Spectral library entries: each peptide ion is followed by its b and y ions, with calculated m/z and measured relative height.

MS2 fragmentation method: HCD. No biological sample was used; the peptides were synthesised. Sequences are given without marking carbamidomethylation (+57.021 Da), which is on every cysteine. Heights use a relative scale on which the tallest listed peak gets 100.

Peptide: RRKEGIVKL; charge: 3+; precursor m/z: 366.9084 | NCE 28
132.102 33 y_1
221.156 3 b_3(2+)
260.197 8 y_2
285.677 4 b_4(2+)
314.188 9 b_5(2+)
370.730 32 b_6(2+)
420.264 80 b_7(2+)
484.312 100 b_8(2+)
740.453 6 b_6
839.521 3 b_7

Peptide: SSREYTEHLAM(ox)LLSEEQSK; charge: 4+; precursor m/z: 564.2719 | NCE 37
147.113 13 y_1
234.145 13 y_2
362.203 7 y_3
392.188 3 b_10(3+)
491.246 13 y_4
495.717 65 b_8(2+)
552.259 49 b_9(2+)
587.778 100 b_10(2+)
620.289 9 y_5
661.296 93 b_11(2+)
703.325 2 b_18(3+)
707.321 67 y_6
717.838 8 b_12(2+)
820.405 7 y_7
853.369 22 b_7
990.428 9 b_8

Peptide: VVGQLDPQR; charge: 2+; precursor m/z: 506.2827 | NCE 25
175.119 2 y_1
199.144 41 b_2
256.166 4 b_3
303.178 1 y_2
378.704 2 y_6(2+)
384.224 7 b_4
400.230 30 y_3
407.214 7 y_7(2+)
456.749 12 y_8(2+)
497.308 4 b_5
515.257 19 y_4
612.335 4 b_6
628.341 26 y_5
756.400 6 y_6
813.421 100 y_7
837.446 1 b_8
912.490 5 y_8

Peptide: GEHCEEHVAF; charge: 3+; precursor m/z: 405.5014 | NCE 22
166.086 73 y_1
187.071 1 b_2
237.123 6 y_2
324.130 1 b_3
440.156 56 b_7(2+)
473.251 4 y_4
489.690 65 b_8(2+)
514.716 3 y_8(2+)
525.209 100 b_9(2+)
579.238 1 y_9(2+)
602.293 1 y_5
742.246 3 b_6
879.305 7 b_7

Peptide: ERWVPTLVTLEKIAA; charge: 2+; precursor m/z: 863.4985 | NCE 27
161.092 2 y_2
286.151 2 b_2
402.271 8 y_4
541.803 11 b_9(2+)
571.299 13 b_4
662.867 4 b_11(2+)
726.914 10 b_12(2+)
745.445 5 y_7
783.456 100 b_13(2+)
818.975 49 b_14(2+)
981.552 19 b_8
1082.599 7 b_9
1155.698 4 y_11
1195.683 15 b_10
1324.726 27 b_11
1452.821 4 b_12

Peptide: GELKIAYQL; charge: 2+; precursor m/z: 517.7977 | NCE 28
132.102 54 y_1
187.071 38 b_2
260.160 13 y_2
300.155 9 b_3
388.221 8 b_7(2+)
423.224 5 y_3
428.250 5 b_4
452.250 6 b_8(2+)
541.334 15 b_5
612.372 86 b_6
735.440 14 y_6
775.435 100 b_7
848.524 20 y_7
903.493 37 b_8

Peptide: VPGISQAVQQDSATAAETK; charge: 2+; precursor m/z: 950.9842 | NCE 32
147.113 16 y_1
248.160 25 y_2
254.150 26 b_3
367.234 18 b_4
448.240 21 y_4
519.277 18 y_5
620.325 24 y_6
653.362 61 b_7
901.450 100 y_18(2+)
1021.480 17 y_10
1149.538 57 y_11
1248.607 56 y_12
1319.644 29 y_13
1534.734 25 y_15

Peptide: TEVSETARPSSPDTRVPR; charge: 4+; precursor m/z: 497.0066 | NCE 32
175.119 3 y_1
231.098 25 b_2
272.172 1 y_2
314.698 100 y_5(2+)
330.166 1 b_3
371.240 1 y_3
420.738 1 y_7(2+)
446.913 1 y_12(3+)
480.595 5 y_13(3+)
507.770 1 y_9(2+)
523.609 4 y_14(3+)
552.620 39 y_15(3+)
556.296 5 y_10(2+)
585.643 86 y_16(3+)
628.657 14 y_17(3+)
720.389 1 y_13(2+)
784.911 1 y_14(2+)
828.427 2 y_15(2+)
874.427 1 b_8

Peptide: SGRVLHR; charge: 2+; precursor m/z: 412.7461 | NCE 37
145.061 13 b_2
175.119 100 y_1
301.162 28 b_3
312.178 19 y_2
325.690 7 b_6(2+)
340.719 1 y_5(2+)
369.230 3 y_6(2+)
400.230 13 b_4
425.262 32 y_3
513.314 31 b_5
524.330 33 y_4
650.373 22 b_6

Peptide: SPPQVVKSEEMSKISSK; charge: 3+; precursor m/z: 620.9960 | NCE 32
147.113 8 y_1
185.092 33 b_2
234.145 4 y_2
282.145 3 b_3
321.177 12 y_3
390.718 2 y_7(2+)
410.203 3 b_4
412.237 1 b_8(2+)
434.261 5 y_4
455.239 2 y_8(2+)
476.759 1 b_9(2+)
509.272 3 b_5
519.760 1 y_9(2+)
541.280 1 b_10(2+)
562.356 2 y_5
563.276 2 y_10(2+)
608.340 2 b_6
627.324 7 y_11(2+)
649.388 8 y_6
676.858 5 y_12(2+)
726.392 11 y_13(2+)
770.906 1 b_14(2+)
780.428 6 y_7
790.422 9 y_14(2+)
814.422 1 b_15(2+)
838.948 100 y_15(2+)
887.474 2 y_16(2+)
909.471 4 y_8
1038.514 3 y_9
1081.552 1 b_10
1125.546 11 y_10
1253.641 6 y_11
1352.709 4 y_12
1451.777 2 y_13

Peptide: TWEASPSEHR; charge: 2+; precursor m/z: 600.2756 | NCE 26
175.119 4 y_1
288.134 73 b_2
312.178 7 y_2
313.156 2 y_5(2+)
356.672 1 y_6(2+)
392.191 1 y_7(2+)
417.177 25 b_3
441.220 1 y_3
456.712 11 y_8(2+)
488.214 11 b_4
528.253 3 y_4
549.752 14 y_9(2+)
575.246 7 b_5
625.305 59 y_5
712.337 42 y_6
783.374 57 y_7
912.417 100 y_8
1025.432 2 b_9
1098.496 1 y_9

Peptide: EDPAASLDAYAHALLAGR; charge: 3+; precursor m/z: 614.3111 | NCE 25
175.119 1 y_1
232.140 2 y_2
245.077 13 b_2
303.178 3 y_3
342.130 2 b_3
369.224 3 y_7(2+)
404.743 2 y_8(2+)
413.167 4 b_4
416.262 3 y_4
484.204 7 b_5
486.275 3 y_9(2+)
521.793 13 y_10(2+)
529.346 5 y_5
571.236 2 b_6
579.307 22 y_11(2+)
600.383 6 y_6
621.275 1 b_12(2+)
635.849 32 y_12(2+)
679.365 100 y_13(2+)
684.320 1 b_7
714.883 62 y_14(2+)
737.442 6 y_7
750.402 26 y_15(2+)
798.928 48 y_16(2+)
808.479 12 y_8
856.442 1 y_17(2+)
971.542 3 y_9
1042.579 1 y_10
1157.606 2 y_11
1270.690 1 y_12